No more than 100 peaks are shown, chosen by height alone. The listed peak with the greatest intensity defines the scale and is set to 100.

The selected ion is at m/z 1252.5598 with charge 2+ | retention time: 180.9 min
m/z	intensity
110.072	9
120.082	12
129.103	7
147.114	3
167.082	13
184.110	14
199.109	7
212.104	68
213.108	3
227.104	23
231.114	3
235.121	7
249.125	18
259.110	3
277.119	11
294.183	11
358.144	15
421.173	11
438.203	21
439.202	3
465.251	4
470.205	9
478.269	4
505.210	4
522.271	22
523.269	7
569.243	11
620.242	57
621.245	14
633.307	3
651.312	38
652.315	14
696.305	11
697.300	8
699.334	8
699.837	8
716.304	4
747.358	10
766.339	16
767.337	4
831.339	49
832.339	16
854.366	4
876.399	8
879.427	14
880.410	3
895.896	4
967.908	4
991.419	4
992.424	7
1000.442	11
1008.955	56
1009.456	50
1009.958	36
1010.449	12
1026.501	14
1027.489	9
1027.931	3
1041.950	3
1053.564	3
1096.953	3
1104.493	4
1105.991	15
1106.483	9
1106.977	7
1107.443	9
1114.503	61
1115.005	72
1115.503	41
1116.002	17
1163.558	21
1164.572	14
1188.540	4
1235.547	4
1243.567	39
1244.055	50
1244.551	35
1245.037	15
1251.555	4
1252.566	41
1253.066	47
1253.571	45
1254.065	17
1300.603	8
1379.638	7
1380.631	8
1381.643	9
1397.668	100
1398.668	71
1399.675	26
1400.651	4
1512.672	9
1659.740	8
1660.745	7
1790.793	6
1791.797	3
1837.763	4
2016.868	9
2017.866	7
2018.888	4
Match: EFPNPEMFDPHHFLDEGGNFK (firm, 99%)
Mods: none
Elemental formula: C115H154N28O34S
Calculated mass: 2503.0903 Da
Mass error: +5.9 ppm
Explained intensity: 82%
Backbone bonds with an ion: 16 of 20
Neutral mass: 2503.105 Da
Annotation: y12 1397.668; y19++ iso1 1115.005; y12 iso1 1398.668; int PN 212.104; y19++ 1114.503; int PEMFD 620.242; y17++ 1008.955; y17++ iso1 1009.456; p++ iso1 1253.066; p++ iso2 1253.571; p++ 1252.566; y19++ iso2 1115.503; p-H2O++ 1243.567; y6 651.312; y17++ iso2 1009.958; y12 iso2 1399.675; int PE 227.104; y5 522.271; y10 1163.558; int PNPE 438.203; a2 249.125; p++ iso3 1254.065; y19++ iso3 1116.002; y7 766.339; int PEM 358.144; y19-NH3++ 1105.991; y6 iso1 652.315; int PN-CO 184.110; y8 879.427; int PEMFD iso1 621.245; y9 1026.501; immonium F 120.082; b6-H2O 696.305; b2 277.119; y2 294.183; y17-NH3++ 1000.442; int PNPEM 569.243; int PHHFLD 747.358; b9 1107.443; immonium H 110.072; y19-NH3++ iso1 1106.483; y13 1512.672; y17 2016.868; y12-NH3 iso1 1381.643; b4-H2O 470.205; y12++ iso1 699.837; y12++ 699.334; y12-NH3 1380.631; y11 1300.603; y14 1659.740; int PE-CO 199.109; y1-H2O 129.103; y14 iso1 1660.745; y12-H2O 1379.638; y17 iso1 2017.866; int PH 235.121; y19-NH3++ iso2 1106.977; b8 992.424; y15 1790.793; int PEMF 505.210; y4 465.251; y7 iso1 767.337; y15++ 895.896; b2-H2O 259.110; y1 147.114; int PN iso1 213.108; int PNPE iso1 439.202; y6-H2O 633.307; b19-H2O++ 1096.953; y15 iso1 1791.797

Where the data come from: Species of origin: Homo sapiens. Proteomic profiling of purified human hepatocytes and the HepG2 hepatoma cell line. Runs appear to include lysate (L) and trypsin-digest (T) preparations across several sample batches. Sample conditions: method: Q Exactive, LC-MS/MS. Digested with trypsin. Dissociation method: HCD.